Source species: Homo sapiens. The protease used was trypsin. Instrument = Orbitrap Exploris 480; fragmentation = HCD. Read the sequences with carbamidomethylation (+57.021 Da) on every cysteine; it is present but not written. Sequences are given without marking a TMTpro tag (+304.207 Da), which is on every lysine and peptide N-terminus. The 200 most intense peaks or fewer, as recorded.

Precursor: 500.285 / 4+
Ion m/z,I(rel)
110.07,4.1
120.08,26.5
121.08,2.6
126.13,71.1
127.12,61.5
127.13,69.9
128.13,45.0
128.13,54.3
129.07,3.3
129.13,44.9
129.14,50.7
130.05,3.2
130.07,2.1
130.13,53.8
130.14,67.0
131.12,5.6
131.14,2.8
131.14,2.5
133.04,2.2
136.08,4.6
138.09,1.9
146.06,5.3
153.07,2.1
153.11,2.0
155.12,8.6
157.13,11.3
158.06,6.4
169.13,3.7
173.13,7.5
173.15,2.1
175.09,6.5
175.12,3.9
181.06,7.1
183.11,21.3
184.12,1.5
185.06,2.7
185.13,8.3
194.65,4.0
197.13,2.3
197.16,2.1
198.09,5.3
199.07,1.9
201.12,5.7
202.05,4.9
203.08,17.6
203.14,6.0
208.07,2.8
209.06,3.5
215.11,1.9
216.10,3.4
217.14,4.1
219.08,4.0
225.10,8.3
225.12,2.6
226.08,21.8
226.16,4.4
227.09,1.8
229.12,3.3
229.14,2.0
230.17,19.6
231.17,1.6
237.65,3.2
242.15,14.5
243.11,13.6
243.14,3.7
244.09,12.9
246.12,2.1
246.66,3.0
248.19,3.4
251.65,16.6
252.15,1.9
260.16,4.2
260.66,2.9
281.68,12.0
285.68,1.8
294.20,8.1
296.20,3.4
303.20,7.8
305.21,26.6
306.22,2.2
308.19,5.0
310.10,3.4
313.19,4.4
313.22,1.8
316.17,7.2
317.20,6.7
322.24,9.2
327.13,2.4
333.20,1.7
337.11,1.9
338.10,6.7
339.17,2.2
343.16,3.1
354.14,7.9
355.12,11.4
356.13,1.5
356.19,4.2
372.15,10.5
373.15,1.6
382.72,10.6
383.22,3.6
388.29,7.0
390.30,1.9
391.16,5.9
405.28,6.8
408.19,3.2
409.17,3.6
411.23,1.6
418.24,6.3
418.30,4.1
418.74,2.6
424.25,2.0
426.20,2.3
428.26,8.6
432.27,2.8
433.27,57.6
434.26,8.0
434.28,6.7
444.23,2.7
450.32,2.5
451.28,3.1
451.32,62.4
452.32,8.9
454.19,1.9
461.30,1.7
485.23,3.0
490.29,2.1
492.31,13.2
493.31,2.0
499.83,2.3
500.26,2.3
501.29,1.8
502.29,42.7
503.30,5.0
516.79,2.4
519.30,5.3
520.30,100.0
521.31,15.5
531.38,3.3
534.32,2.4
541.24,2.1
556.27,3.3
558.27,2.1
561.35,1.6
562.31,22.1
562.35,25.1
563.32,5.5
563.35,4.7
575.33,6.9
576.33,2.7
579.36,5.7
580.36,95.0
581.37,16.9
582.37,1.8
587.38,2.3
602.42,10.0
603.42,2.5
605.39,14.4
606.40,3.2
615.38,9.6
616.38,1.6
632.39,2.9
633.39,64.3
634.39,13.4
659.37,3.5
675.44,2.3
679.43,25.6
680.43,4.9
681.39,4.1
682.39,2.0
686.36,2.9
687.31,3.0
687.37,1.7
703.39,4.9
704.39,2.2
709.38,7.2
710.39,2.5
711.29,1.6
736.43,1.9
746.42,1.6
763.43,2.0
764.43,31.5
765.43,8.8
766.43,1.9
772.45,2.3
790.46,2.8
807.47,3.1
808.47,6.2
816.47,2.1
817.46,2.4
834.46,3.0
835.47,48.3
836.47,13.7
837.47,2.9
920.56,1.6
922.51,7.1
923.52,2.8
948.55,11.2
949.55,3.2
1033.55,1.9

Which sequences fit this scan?
QSIMAIQNEVEK
Match confidence: 99%

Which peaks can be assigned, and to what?
126.13 (reporter) | 127.12 (reporter) | 127.13 (reporter) | 128.13 (reporter) | 128.13 (reporter) | 129.13 (reporter) | 129.14 (reporter) | 130.13 (reporter) | 130.14 (reporter) | 131.14 (reporter) | 131.14 (reporter) | 157.13 (AI-CO internal) | 173.13 (SI-CO internal) | 175.09 (MA-CO internal) | 183.11 (SI-H2O internal) | 184.12 (SI-H2O internal 13C) | 185.13 (AI internal) | 201.12 (SI internal) | 203.08 (MA internal) | 215.11 (QN-CO internal) | 216.10 (NE-CO internal) | 226.08 (NE-H2O internal) | 226.16 (y1^2) | 227.09 (NE-H2O internal 13C) | 229.12 (EV internal) | 242.15 (IQ internal) | 243.11 (QN internal) | 244.09 (NE internal) | 281.68 (y2-H2O^2) | 305.21 (intact tag) | 306.22 (intact tag 13C) | 313.19 (AIQ internal) | 316.17 (IMA internal) | 343.16 (NEV internal) | 354.14 (QNE-H2O internal) | 356.19 (IQN internal) | 372.15 (QNE internal) | 373.15 (QNE internal 13C) | 405.28 (a1) | 433.27 (b1) | 434.28 (b1 13C) | 444.23 (MAIQ internal) | 451.32 (y1) | 452.32 (y1 13C) | 485.23 (IQNE internal) | 492.31 (a2) | 493.31 (a2 13C) | 502.29 (b2-H2O) | 503.30 (b2-H2O 13C) | 516.79 (y6-H2O^2) | 520.30 (b2) | 521.31 (b2 13C) | 562.35 (y2-H2O) | 563.35 (y2-H2O 13C) | 580.36 (y2) | 581.37 (y2 13C) | 582.37 (y2 13C2) | 605.39 (a3) | 606.40 (a3 13C) | 615.38 (b3-H2O) | 616.38 (b3-H2O 13C) | 633.39 (b3) | 634.39 (b3 13C) | 679.43 (y3) | 680.43 (y3 13C) | 736.43 (a4) | 746.42 (b4-H2O) | 764.43 (b4) | 765.43 (b4 13C) | 766.43 (b4 13C2) | 790.46 (y4-H2O) | 807.47 (a5) | 808.47 (y4) | 817.46 (b5-H2O) | 835.47 (b5) | 836.47 (b5 13C) | 837.47 (b5 13C2) | 920.56 (a6) | 922.51 (y5) | 923.52 (y5 13C) | 948.55 (b6) | 949.55 (b6 13C) | 1033.55 (y6-NH3)

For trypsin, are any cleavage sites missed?
The peptide contains none.

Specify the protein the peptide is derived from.
Alpha-actinin-2 (ACTN2, P35609), residues 573 to 584.